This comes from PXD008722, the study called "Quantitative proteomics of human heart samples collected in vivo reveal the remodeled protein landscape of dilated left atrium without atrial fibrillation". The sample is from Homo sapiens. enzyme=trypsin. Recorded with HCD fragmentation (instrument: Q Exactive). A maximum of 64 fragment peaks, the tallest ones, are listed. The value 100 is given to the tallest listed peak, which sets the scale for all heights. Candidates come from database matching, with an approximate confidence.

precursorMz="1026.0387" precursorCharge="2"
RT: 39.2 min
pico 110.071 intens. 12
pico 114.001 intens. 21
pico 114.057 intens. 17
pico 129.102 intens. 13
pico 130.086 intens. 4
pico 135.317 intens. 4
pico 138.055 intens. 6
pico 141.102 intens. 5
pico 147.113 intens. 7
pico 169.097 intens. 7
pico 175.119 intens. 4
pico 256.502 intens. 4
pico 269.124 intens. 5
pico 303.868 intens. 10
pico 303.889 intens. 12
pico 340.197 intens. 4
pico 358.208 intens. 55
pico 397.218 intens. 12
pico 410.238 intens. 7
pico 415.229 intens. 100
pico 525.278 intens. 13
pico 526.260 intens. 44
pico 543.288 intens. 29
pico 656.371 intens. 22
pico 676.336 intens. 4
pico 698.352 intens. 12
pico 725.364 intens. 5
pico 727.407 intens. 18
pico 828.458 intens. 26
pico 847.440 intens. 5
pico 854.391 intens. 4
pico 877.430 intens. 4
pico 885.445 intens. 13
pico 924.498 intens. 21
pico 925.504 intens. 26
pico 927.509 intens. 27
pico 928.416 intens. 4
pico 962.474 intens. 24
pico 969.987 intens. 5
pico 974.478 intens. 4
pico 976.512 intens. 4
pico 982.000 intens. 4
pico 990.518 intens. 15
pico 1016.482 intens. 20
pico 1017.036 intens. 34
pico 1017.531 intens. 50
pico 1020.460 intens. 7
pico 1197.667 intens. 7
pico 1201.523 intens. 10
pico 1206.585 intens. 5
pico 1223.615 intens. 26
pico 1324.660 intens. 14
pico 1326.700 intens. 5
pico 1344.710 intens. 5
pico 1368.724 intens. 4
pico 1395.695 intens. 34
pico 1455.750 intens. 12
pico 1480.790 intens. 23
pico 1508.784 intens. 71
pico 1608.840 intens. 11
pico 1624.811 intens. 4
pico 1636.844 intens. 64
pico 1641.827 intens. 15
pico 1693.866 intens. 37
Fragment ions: 147.11 y1, 358.21 y4, 415.23 y5, 543.29 y6, 656.37 y7, 727.41 y8, 828.46 y9, 1197.67 y12, 1326.70 y13, 1455.75 y14, 1641.83 y15, 885.45 y16^2+, 990.52 y18^2+, 169.10 b2, 410.24 b4, 725.36 b6, 1223.62 b10, 1324.66 b11, 1395.70 b12, 698.35 b12^2+, 1508.78 b13, 1636.84 b14, 1693.87 b15, 847.44 b15^2+, 129.10 y1-H2O, 130.09 y1-NH3, 340.20 y4-H2O, 526.26 y6-NH3, 1624.81 y15-NH3, 982.00 y18-NH3^2+, 1206.59 b10-NH3, 141.10 a2, 1480.79 a13, 1608.84 a14, 1017.04 precursor-H2O^2+, 1017.53 precursor-NH3^2+, 269.12 int. GPGG, 525.28 int. PIQW
Possible peptides:
1. APIQWEERNVTAIQGPGGK [firm]
Modified residues: none
Precursor error: +1.6 ppm
Explained intensity: 75%
Source protein: Isocitrate dehydrogenase [NAD] subunit alpha, mitochondrial (IDH3A, P50213)
Taxon: Homo sapiens
Residues the ladder does not order: R8-V10, P16-G18